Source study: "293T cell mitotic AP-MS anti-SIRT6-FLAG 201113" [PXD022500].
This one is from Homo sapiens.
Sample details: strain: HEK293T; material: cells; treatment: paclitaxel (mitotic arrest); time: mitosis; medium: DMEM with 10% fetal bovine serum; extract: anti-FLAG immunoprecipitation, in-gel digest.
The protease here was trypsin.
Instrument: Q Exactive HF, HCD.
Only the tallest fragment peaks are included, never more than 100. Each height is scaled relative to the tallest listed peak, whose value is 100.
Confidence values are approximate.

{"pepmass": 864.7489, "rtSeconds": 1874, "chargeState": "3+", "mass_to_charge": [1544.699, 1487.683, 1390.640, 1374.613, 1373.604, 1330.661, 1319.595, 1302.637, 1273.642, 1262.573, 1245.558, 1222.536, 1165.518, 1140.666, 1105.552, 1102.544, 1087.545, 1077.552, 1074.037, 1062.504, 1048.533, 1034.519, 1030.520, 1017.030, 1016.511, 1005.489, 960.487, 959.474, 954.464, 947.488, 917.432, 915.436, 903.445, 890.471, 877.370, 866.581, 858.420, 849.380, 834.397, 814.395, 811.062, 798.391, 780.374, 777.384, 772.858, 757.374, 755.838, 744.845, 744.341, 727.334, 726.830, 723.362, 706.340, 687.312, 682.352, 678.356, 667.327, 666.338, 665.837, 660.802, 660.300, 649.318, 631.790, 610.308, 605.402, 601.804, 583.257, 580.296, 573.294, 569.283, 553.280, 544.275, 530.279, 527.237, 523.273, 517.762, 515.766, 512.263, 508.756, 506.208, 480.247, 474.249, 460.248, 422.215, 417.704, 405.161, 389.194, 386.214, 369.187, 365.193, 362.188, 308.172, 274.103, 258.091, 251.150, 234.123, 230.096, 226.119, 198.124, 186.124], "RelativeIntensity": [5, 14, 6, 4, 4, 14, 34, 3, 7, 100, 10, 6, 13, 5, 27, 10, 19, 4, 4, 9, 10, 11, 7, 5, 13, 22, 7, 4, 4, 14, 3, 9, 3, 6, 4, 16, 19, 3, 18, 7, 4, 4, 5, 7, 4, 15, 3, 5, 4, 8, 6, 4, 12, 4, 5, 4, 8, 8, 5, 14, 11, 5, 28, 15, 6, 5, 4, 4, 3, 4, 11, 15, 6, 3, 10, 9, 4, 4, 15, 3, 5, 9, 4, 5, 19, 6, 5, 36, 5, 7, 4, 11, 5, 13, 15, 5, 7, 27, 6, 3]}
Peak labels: [(386.21, "y3"), (523.27, "y4"), (610.31, "y5"), (757.37, "y6"), (858.42, "y7"), (1005.49, "y8"), (1165.52, "y9"), (1262.57, "y10"), (631.79, "y10++"), (1390.64, "y11"), (1487.68, "y12"), (744.34, "y12++"), (308.17, "b2"), (422.22, "b3"), (569.28, "b4"), (706.34, "b5"), (834.40, "b6"), (417.70, "b6++"), (947.49, "b7"), (474.25, "b7++"), (1034.52, "b8"), (517.76, "b8++"), (1105.55, "b9"), (553.28, "b9++"), (601.80, "b10++"), (1330.66, "b11"), (665.84, "b11++"), (369.19, "y3-NH3"), (1373.60, "y11-NH3"), (687.31, "y11-NH3++"), (1016.51, "b8-H2O"), (508.76, "b8-H2O++"), (1087.55, "b9-H2O"), (544.28, "b9-H2O++"), (1077.55, "a9"), (198.12, "PQ-CO internal"), (226.12, "PQ internal"), (230.10, "PC(+57.02)-CO internal"), (258.09, "PC(+57.02) internal"), (405.16, "PC(+57.02)F internal"), (506.21, "PC(+57.02)FT internal"), (527.24, "NFHQ internal"), (666.34, "b11++ iso1"), (744.85, "y12++ iso1"), (1374.61, "y11-NH3 iso1")]
Peptide call: (+57.02)-LHNFHQLSAPQPC(+57.02)FTFSHPNR
Match confidence: tentative, 50%
Runners-up: LHNFH(+57.02)QLSAPQPC(+57.02)FTFSHPNR [doubtful, 20%]
The fragments leave the site open.